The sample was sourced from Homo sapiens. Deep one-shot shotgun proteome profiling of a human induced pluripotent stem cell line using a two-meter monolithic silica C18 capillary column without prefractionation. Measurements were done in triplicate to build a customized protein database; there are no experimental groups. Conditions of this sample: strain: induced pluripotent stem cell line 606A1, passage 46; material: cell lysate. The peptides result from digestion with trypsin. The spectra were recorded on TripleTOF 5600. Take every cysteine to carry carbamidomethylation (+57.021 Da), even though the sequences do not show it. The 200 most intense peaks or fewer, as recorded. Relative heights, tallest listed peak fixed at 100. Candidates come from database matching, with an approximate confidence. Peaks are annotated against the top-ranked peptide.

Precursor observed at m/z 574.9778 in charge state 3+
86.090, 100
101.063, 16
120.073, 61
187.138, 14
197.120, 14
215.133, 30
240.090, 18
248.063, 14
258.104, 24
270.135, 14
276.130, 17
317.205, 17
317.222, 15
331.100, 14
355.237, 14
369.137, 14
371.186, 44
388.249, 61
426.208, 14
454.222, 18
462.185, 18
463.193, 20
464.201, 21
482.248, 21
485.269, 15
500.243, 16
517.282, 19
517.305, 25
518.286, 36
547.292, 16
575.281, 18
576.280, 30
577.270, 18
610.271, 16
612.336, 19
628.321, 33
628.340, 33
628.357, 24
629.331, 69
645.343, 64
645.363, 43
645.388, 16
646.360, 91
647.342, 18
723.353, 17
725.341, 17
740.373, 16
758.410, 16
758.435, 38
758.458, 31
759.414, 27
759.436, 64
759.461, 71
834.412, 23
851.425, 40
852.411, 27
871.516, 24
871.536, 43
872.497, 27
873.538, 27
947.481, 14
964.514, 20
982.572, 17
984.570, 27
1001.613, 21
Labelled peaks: 388.249: y3, 759.414: y6, 872.497: y7, 851.425: b7, 964.514: b8, 947.481: b8-NH3
Peptide: FVETNLFLEEIQIK [60%]
Neutral mass: 1721.912 Da